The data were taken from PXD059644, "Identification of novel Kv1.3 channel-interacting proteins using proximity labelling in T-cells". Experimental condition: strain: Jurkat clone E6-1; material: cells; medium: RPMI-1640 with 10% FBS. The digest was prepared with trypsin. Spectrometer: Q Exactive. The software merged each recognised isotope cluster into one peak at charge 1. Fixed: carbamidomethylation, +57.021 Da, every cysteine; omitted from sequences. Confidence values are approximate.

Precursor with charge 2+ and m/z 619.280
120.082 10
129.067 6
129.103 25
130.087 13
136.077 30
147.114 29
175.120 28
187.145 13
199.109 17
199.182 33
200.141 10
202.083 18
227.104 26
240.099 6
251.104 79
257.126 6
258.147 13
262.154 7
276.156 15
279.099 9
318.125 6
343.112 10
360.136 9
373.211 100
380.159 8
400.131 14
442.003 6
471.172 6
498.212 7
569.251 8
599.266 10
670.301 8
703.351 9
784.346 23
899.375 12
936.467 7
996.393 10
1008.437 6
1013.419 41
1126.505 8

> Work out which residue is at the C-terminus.
Lysine (K)

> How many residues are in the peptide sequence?
Residue count: 10.

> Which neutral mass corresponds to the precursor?
1236.545 Da [(m/z − 1.00728) × 2].

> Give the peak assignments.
{"129.103": "y1-H2O", "130.087": "y1-NH3", "136.077": "imm Y", "147.114": "y1", "199.109": "internal PE-CO", "227.104": "internal PE", "251.104": "a2", "257.126": "internal QQ", "258.147": "y2-H2O", "276.156": "y2", "279.099": "b2", "360.136": "internal QCA", "373.211": "y3", "703.351": "y6"}

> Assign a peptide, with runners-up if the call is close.
DYQQCAVPEK (confidence 99%)

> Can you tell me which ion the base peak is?
m/z 373.211 is identified as y3, representing the last 3 residues (PEK), charge 1+.

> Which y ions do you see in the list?
y1, y2, y3 and y6.

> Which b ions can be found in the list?
b2.

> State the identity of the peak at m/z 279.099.
That peak, m/z 279.099, is b2: the first 2 residues (DY), charge 1+.